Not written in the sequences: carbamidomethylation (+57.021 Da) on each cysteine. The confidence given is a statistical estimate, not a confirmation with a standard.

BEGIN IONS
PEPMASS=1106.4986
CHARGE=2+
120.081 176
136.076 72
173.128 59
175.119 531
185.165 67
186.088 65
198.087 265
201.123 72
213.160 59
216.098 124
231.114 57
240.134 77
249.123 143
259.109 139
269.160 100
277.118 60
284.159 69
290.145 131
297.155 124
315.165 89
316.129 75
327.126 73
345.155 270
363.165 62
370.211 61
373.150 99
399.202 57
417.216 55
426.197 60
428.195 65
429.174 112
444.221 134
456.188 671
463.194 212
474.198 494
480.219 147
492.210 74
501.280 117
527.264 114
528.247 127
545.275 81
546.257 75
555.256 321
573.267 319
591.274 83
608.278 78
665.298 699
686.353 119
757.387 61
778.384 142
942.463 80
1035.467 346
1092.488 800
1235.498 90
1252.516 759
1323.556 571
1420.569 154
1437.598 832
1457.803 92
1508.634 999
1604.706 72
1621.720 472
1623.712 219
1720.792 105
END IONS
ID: EFGGTVLANACGPCIGQW[+3.9949]DR 90%
Modified residues: oxidation to kynurenine on W18
Theoretical neutral mass: 2210.9837 Da
Precursor error: -0.5 ppm
Share of listed intensity explained: 77%
Neutral mass: 2210.983 Da
Fragment assignments:
- y1, 175.119
- y2, 290.145
- y3, 480.219
- y4, 608.278
- y5, 665.298
- y6, 778.384
- y8, 1035.467
- y9, 1092.488
- y10, 1252.516
- y11, 1323.556
- y12, 1437.598
- y13, 1508.634
- y14, 1621.720
- y15, 1720.792
- b2, 277.118
- b5, 492.210
- b6, 591.274
- b16, 1604.706
- y3-NH3, 463.194
- y10-NH3, 1235.498
- y12-NH3, 1420.569
- b2-H2O, 259.109
- b3-H2O, 316.129
- b4-H2O, 373.150
- b5-H2O, 474.198
- b6-H2O, 573.267
- b7-H2O, 686.353
- b8-H2O, 757.387
- b10-H2O, 942.463
- a2, 249.123
- int(TV-CO), 173.128
- int(VL-CO), 185.165
- int(AN), 186.088
- int(GGT-H2O), 198.087
- int(TV), 201.123
- int(VL), 213.160
- int(GGT), 216.098
- int(GGTV), 315.165
- int(FGGT), 363.165
- int(LANA), 370.211
- int(GPCI), 428.195
- imm(F), 120.081

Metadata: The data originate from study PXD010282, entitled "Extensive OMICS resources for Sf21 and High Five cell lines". Species in the dataset: Spodoptera frugiperda and Trichoplusia ni. Experimental condition: strain: Sf21; material: cells; extract: tryptic peptides, high pH reversed-phase prefractionated; method: MaxQuant Andromeda peak list, HCD FTMS. Proteolysis: trypsin. These are deconvoluted peaks, so an ion of higher charge, the precursor included, can appear at its 1+ m/z.